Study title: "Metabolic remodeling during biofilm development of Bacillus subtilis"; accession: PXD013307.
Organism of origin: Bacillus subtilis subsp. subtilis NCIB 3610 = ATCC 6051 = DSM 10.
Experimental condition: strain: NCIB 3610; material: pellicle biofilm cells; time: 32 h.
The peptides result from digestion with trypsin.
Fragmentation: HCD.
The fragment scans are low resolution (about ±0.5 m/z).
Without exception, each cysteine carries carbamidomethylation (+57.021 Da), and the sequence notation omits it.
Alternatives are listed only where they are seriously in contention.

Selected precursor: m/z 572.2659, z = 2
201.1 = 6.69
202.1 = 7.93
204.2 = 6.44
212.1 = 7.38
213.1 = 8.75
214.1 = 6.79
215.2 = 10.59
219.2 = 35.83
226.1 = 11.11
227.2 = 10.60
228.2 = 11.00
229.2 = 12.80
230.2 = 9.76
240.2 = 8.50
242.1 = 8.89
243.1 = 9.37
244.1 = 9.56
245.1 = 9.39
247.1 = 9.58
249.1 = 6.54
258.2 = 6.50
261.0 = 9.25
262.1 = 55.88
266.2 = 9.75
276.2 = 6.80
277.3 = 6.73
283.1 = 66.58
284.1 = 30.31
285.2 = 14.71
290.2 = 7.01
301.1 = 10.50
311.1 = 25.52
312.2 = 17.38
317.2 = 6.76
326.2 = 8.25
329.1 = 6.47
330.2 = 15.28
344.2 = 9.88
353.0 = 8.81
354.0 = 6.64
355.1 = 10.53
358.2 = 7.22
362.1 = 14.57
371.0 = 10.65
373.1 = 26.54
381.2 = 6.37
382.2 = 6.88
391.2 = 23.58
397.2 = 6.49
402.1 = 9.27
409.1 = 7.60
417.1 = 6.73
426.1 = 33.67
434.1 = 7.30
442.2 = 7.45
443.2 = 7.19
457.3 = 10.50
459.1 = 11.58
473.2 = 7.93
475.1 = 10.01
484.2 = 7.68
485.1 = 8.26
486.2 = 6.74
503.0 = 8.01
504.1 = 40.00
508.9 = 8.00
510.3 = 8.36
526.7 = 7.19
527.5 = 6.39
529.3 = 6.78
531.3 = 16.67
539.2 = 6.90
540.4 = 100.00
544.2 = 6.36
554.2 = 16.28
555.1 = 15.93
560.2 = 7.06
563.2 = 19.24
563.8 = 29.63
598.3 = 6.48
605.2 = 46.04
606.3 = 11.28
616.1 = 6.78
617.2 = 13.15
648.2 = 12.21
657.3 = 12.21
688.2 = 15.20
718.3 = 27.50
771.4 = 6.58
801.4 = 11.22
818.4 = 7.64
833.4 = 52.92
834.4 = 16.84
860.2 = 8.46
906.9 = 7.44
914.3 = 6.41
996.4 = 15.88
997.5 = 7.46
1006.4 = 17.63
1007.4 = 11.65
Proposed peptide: M[Oxidation]YDLTLEDK - 99%
Mods: oxidation on M1 | Elemental formula: C49H78N10O19S | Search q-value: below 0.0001 | Protein: Uncharacterized protein YddK (yddK, P96648) | Residues: 244-252 | Taxon: Bacillus subtilis | Precursor neutral mass: 1142.517 Da | Residues the ladder does not order: D8-K9
Fragment ions:
- 283.1: a2
- 262.1: y2
- 833.4: y7
- 605.2: y5
- 504.1: y4
- 426.1: b3
- 718.3: y6
- 373.1: y3-H2O
- 311.1: b2
- 391.2: y3
- 563.2: p-H2O++
- 834.4: y7 isotope
- 996.4: y8
- 606.3: y5 isotope
- 539.2: b4